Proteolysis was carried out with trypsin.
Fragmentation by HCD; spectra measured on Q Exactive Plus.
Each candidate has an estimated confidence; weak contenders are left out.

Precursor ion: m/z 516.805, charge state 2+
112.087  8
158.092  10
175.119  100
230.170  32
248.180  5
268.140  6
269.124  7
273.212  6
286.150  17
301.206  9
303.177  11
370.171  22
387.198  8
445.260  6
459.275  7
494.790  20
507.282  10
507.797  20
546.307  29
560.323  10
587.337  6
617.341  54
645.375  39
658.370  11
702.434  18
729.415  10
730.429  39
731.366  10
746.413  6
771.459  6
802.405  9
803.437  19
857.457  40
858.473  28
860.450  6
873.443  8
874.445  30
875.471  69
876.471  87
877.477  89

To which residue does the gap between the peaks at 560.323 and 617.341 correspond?
The peaks are 57.018 apart, matching glycine (G) with residue mass 57.021.

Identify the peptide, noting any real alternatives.
[+229.1629]-GTATGIQR (prob. 99%)

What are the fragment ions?
175.12: y1
303.18: y2
746.41: y7
459.28: b3
560.32: b4
617.34: b5
730.43: b6
158.09: y1-NH3
286.15: y2-NH3
702.43: a6
507.80: precursor-H2O(2+)
112.09: imm(R-NH3)
230.17: whole tag

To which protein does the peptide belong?
Rhamnogalacturonate lyase (CTHT_0046480, G0S9N0, Chaetomium thermophilum), residues 292 to 299.